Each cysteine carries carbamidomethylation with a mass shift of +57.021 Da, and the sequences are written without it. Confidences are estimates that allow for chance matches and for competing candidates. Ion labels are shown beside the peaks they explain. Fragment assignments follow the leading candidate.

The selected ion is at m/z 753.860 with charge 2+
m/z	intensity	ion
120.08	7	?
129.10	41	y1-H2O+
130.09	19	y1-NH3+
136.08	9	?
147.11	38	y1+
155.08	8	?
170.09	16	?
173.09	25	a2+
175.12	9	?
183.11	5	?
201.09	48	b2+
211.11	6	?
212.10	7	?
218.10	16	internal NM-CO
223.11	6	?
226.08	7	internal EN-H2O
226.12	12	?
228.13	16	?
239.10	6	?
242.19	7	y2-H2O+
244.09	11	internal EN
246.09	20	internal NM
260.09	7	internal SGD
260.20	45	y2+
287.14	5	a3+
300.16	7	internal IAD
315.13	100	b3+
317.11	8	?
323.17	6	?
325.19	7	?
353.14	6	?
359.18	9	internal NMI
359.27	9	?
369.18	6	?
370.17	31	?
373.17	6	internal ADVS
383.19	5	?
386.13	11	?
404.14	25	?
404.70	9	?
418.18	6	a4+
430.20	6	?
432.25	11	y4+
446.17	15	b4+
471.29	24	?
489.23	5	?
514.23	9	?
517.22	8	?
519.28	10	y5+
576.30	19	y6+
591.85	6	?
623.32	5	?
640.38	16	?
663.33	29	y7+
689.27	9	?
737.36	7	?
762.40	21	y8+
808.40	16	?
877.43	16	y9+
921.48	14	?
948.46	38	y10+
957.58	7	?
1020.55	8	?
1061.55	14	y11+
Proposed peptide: AENMIADVSGSGDIK
Confidence: firm
Molecular formula: C61H103N17O25S | Share of listed intensity explained: 61% | Bonds covered: 12 of 14 | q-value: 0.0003 | Species: Treponema denticola | Order taken from the database: A1-E2, G12-D13

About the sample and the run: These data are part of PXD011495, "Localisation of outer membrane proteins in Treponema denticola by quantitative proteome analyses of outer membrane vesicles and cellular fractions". The sample under study is from Treponema denticola ATCC 35405. The sample: strain: ATCC 35405. Proteins were digested with trypsin. Instrument used: Q Exactive. Fragmentation used: HCD.